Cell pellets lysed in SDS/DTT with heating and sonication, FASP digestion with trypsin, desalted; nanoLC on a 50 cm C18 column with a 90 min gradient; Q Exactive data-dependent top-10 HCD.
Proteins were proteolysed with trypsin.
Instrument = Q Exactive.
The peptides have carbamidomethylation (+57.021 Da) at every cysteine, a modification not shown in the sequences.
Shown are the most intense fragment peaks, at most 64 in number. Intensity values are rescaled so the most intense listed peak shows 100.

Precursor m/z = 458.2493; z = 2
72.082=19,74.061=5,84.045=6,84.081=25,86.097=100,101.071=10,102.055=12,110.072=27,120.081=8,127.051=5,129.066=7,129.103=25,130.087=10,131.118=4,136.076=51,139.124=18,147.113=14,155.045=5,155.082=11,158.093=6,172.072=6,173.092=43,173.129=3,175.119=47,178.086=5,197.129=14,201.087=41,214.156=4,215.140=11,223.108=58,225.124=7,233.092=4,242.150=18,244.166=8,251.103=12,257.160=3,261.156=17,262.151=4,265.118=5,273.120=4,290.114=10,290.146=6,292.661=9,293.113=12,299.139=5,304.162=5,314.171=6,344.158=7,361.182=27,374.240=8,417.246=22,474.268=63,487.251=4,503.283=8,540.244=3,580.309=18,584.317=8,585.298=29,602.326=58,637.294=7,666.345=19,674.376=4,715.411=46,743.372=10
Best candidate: AEIQIADR, almost certain
Mods: none
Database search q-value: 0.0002
Measured neutral mass: 914.484 Da
Residues whose order the peaks leave open: A1-E2
Assigned peaks:
84.045	immonium E-H2O
86.097	immonium L/I
101.071	immonium Q
102.055	immonium E
158.093	y1-NH3
173.092	a2
175.119	y1
201.087	b2
214.156	internal IQ-CO
242.150	internal IQ
273.120	y2-NH3
290.146	y2
292.661	y5-H2O^2+
314.171	b3
344.158	y3-NH3
361.182	y3
474.268	y4
584.317	y5-H2O
585.298	y5-NH3
602.326	y5
715.411	y6